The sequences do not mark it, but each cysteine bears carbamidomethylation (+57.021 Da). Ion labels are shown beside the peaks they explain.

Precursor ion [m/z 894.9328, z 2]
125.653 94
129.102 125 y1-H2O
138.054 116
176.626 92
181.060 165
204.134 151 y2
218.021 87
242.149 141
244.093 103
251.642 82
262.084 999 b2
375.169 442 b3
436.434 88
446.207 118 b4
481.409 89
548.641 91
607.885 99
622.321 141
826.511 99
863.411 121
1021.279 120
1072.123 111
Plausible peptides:
1) NM[Oxidation]IASFGSGYGGNSLLGK, toss-up

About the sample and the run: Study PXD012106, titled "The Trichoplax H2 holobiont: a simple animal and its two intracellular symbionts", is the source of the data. The sample comes from Trichoplax sp. H2. Conditions of this sample: material: whole animals. The proteins had been digested by trypsin. Run on Q Exactive, fragmented with HCD.